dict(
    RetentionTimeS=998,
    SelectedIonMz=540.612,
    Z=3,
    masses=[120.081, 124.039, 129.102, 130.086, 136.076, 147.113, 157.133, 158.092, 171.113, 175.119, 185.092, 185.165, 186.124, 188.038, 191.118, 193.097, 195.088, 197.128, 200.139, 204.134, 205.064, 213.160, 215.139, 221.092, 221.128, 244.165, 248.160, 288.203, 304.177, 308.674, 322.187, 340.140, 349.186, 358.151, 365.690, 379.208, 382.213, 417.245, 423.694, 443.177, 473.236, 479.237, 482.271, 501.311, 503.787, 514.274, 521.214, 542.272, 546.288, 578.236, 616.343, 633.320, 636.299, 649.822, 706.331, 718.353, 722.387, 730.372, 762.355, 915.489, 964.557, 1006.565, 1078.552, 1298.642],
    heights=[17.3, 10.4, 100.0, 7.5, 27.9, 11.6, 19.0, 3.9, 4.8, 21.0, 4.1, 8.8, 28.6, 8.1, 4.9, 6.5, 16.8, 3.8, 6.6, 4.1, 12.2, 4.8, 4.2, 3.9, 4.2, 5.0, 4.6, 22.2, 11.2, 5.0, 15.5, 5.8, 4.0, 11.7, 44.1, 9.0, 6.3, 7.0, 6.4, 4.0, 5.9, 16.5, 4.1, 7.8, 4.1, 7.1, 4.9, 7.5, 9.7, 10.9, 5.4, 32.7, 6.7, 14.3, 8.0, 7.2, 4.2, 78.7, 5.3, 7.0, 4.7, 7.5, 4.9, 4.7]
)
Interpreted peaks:
y1 175.119
y2 288.203
y3 417.245
y4 546.288
y5 633.320
y6 730.372
y6^2+ 365.690
y8 915.489
y9 1078.552
y11 1298.642
y11^2+ 649.822
y12^2+ 718.353
y12^3+ 479.237
b3 322.187
b4 379.208
b5 542.272
b7 762.355
y1-NH3 158.092
b3-H2O 304.177
a2 157.133
a5 514.274
internal PS 185.092
internal GK 186.124
internal GY-CO 193.097
internal HG 195.088
internal GY 221.092
internal YGK 349.186
internal HGY 358.151
internal PSEE 443.177
internal HGYY 521.214
imm Y 136.076
Proposed sequence: ALHGYYGKPSEELR
Confidence in the match: 99%
Other possibilities: none in contention
Modifications: none; Elemental formula: C73H110N20O22; Monoisotopic mass: 1618.8104 Da; Matched intensity: 59%; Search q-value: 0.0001; Taxon: Acetivibrio thermocellus; Observed mass: 1618.814 Da; Order not shown by the fragments: A1-L2

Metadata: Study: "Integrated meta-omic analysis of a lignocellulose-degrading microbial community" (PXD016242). Conditions of this sample: organism: SEM1b microbial consortium (Ruminiclostridium thermocellum, Coprothermobacter proteolyticus, Methanothermobacter thermautotrophicus and others); material: cells from culture; medium: spruce cellulose medium; time: 23 h. Proteins were subjected to digestion with trypsin. Peptides were fragmented with HCD and the spectra were recorded on Q Exactive.